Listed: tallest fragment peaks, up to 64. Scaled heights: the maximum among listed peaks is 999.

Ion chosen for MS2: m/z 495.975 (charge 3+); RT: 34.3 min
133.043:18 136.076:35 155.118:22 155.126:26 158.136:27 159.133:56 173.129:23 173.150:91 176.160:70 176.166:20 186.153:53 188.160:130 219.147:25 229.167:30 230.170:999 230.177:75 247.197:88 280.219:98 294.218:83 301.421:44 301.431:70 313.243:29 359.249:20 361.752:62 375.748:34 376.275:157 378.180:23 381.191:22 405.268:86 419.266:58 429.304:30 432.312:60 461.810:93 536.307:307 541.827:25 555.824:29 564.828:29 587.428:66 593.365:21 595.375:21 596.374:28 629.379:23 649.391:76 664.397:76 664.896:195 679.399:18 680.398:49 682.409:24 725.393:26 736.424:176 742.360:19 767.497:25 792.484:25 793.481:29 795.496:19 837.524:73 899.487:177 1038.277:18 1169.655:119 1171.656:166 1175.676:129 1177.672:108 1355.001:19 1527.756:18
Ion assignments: 376.275 (y1 +K[TMT6plex]), 649.391 (y4 +GCL), 736.424 (y5 +S), 899.487 (y6 +Y), 587.428 (b1 +[TMT6plex]-K[TMT6plex]), 294.218 (b1(2+)), 375.748 (b2(2+) +Y), 837.524 (b3 +S), 419.266 (b3(2+)), 555.824 (b6(2+) +GCL), 359.249 (y1-NH3), 136.076 (Imm-Y), 230.170 (cleaved tag)
Proposed peptide: [TMT6plex]-K[TMT6plex]YSGCLK[TMT6plex]
Reliability: 85%
Not ruled out: other, probability 15%
Modifications: a TMT 6/10/11-plex tag on the N-terminus, a TMT 6/10/11-plex tag on K1 and a TMT 6/10/11-plex tag on K7; Chemical formula: C59[13C]12H119N12[15N]3O16S; Intensity explained: 41%; Bonds covered: 4 of 6; Protein's organism: Mus musculus; Measured neutral mass: 1484.903 Da; Order not shown by the fragments: G4-L6

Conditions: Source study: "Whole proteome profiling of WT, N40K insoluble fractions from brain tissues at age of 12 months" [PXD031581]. Sample origin: Mus musculus. Conditions of this sample: run type: fraction series; material: hippocampus; time: 12 months of age; extract: RIPA-insoluble fraction (8 M urea, 2% SDS); tmt mix: wild type and N40K transgenic; fraction: 35. The proteins underwent trypsin digestion. The instrument was Q Exactive HF, and the fragmentation method was HCD.